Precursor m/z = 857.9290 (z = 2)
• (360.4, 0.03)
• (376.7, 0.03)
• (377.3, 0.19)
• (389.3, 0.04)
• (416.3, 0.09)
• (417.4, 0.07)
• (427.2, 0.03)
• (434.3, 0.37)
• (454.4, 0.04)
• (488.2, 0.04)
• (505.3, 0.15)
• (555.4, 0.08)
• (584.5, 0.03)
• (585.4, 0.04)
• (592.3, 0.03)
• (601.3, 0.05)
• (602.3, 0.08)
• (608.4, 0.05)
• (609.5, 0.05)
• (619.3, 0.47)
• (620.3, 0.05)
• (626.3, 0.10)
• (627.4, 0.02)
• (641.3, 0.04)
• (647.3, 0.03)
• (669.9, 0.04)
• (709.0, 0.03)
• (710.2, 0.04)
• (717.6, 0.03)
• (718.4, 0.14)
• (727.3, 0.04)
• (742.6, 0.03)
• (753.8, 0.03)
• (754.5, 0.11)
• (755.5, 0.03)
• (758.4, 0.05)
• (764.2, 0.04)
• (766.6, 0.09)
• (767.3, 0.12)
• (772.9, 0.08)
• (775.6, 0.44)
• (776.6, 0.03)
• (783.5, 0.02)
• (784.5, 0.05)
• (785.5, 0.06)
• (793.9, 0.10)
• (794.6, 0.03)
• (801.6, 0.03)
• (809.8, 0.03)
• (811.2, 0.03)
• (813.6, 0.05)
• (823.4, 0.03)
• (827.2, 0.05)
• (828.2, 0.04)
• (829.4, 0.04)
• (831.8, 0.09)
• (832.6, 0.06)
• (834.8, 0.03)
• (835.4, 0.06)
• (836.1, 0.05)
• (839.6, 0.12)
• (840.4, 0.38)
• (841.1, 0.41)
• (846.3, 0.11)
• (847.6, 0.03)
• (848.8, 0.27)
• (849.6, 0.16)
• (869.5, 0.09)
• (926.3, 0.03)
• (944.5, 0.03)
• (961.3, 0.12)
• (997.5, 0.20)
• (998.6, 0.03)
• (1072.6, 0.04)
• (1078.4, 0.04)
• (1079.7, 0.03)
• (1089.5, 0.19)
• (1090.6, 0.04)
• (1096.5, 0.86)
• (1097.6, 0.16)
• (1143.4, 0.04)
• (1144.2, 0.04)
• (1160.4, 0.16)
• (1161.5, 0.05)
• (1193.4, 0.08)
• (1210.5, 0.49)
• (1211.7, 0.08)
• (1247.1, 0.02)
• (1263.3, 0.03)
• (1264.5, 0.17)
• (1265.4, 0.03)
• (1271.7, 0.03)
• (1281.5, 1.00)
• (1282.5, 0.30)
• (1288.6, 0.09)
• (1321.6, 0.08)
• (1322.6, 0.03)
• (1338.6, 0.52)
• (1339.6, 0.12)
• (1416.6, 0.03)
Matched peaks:
377.3 y(3) +PNF
434.3 y(4) +G
505.3 y(5) +A
619.3 y(6) +N
718.4 y(7) +V
846.3 y(8) +Q
961.3 y(9) +D
1089.5 y(10) +K
1160.4 y(11) +A
1288.6 y(12) +Q
1416.6 y(13) +Q
427.2 b(4)
555.4 b(5) +Q
626.3 b(6) +A
754.5 b(7) +K
869.5 b(8) +D
997.5 b(9) +Q
1096.5 b(10) +V
1210.5 b(11) +N
1281.5 b(12) +A
1338.6 b(13) +G
775.6 b(15)++ +PN
416.3 y(4)-H2O
488.2 y(5)-NH3
601.3 y(6)-H2O
602.3 y(6)-NH3
1271.7 y(12)-NH3
608.4 b(6)-H2O
1079.7 b(10)-NH3
1264.5 b(12)-NH3
1321.6 b(13)-NH3
848.8 parent-H2O++
620.3 y(6) 13C
627.4 b(6) 13C
755.5 b(7) 13C
998.6 b(9) 13C
1090.6 y(10) 13C
1097.6 b(10) 13C
1161.5 y(11) 13C
1211.7 b(11) 13C
1265.4 b(12)-NH3 13C
1282.5 b(12) 13C
1322.6 b(13)-NH3 13C
1339.6 b(13) 13C
Proposed sequence: LGQQQAKDQVNAGPNF
Estimated confidence: 99%
Chemical formula: C73H115N23O25 | Monoisotopic mass: 1713.8434 Da | Precursor error: +0.0 ppm | Intensity explained: 70% | Backbone bonds with an ion: 12 of 15 | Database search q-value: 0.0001 | Neutral mass: 1713.843 Da | Order not fixed by the main ion series: L1-Q3, P14-N15

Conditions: Species listed for the study: Bathymodiolus thermophilus and Bathymodiolus azoricus. Digestion enzyme: trypsin. MS2 resolution: low (0.5 m/z tolerance).